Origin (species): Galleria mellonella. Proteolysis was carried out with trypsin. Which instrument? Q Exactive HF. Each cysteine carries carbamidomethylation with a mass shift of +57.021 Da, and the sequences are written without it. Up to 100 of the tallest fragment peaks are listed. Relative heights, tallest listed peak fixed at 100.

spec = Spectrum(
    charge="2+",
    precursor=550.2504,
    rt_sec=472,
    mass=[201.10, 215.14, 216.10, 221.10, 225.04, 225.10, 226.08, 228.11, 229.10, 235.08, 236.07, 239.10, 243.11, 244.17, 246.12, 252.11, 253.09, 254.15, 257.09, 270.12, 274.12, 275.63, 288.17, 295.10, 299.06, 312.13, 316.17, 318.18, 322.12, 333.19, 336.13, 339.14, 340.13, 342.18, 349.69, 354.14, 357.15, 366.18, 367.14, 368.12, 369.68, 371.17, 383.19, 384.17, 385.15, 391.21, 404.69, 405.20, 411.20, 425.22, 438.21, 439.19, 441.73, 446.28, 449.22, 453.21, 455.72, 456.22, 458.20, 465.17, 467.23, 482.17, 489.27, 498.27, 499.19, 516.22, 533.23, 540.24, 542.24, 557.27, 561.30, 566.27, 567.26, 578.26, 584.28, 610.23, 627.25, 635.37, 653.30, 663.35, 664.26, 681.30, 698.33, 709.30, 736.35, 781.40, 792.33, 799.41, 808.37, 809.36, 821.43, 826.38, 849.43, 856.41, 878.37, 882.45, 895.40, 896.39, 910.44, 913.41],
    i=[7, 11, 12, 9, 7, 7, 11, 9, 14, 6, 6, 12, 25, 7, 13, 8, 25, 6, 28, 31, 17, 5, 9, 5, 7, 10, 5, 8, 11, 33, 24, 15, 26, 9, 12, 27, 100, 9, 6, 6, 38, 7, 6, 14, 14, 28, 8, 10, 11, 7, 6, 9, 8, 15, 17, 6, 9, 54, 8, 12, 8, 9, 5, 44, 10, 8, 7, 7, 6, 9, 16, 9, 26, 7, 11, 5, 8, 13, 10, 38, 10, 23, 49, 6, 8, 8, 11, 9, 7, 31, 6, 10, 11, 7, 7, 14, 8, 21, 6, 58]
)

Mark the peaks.
270.12: y2
357.15: y3
456.22: y4
584.28: y5
698.33: y6
826.38: y7
913.41: y8
274.12: b2
516.22: b4
252.11: y2-H2O
253.09: y2-NH3
339.14: y3-H2O
340.13: y3-NH3
438.21: y4-H2O
439.19: y4-NH3
566.27: y5-H2O
567.26: y5-NH3
681.30: y6-NH3
808.37: y7-H2O
809.36: y7-NH3
404.69: y7-H2O 2+
895.40: y8-H2O
896.39: y8-NH3
384.17: b3-H2O
385.15: b3-NH3
499.19: b4-NH3
627.25: b5-NH3
246.12: a2
216.10: SQ internal
243.11: QN internal
342.18: NQV internal
371.17: QNQ internal
458.20: SQNQ internal

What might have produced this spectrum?
WSQNQVSNH 99%

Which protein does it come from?
Arylphorin (LOC113516268, Q24995), residues 694 to 702.

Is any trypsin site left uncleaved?
Missed cleavages: none.

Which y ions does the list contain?
y2, y3, y4, y5, y6, y7 and y8.

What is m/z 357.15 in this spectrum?
m/z 357.15: y3, the last 3 residues (SNH), charge 1+.